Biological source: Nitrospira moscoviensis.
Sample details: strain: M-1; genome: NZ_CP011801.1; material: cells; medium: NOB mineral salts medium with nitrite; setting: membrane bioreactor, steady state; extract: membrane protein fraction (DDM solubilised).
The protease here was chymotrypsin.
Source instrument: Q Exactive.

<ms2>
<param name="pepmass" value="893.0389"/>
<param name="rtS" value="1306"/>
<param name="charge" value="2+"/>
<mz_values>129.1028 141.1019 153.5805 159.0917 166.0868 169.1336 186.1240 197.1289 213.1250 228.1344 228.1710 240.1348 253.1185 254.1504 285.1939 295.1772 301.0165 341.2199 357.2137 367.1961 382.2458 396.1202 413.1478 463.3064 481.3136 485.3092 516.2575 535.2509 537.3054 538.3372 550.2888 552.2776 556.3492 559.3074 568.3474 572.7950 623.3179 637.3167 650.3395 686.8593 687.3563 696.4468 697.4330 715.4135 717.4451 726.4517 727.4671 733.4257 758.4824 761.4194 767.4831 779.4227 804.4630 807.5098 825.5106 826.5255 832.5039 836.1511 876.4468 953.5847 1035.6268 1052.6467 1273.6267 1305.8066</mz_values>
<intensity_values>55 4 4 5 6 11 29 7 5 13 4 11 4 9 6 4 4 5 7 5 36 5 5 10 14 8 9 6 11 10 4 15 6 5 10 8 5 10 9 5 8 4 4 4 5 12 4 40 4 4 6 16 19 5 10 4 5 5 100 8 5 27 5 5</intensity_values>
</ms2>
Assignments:
166.0868 y1 +F
253.1185 y2 +S
537.3054 y5 +GKV
733.4257 y7 +PV
228.1710 b2 +KV
357.2137 b3 +E
485.3092 b4 +K
556.3492 b5 +A
726.4517 b7 +GI
953.5847 b9 +VQ
1052.6467 b10 +V
717.4451 b14(2+)
715.4135 y7-H2O
538.3372 b5-H2O
807.5098 b8-H2O
1035.6268 b10-NH3
254.1504 internal PVG
285.1939 internal VGK
341.2199 internal IVQ
382.2458 internal PVGK
481.3136 internal PVGKV
568.3474 internal PVGKVS
Putative peptide: KVEKAGIVQVPVGKVSF (99%)
PTMs: none
Molecular formula: C83H141N21O22
Monoisotopic mass: 1784.0560 Da
Mass error: +4.1 ppm
Share of listed intensity explained: 35%
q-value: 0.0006
Protein: Large ribosomal subunit protein uL1 (rplA, A0A0K2G9K8)
Protein positions: 160-176
Taxon: Nitrospira moscoviensis
Neutral mass: 1784.063 Da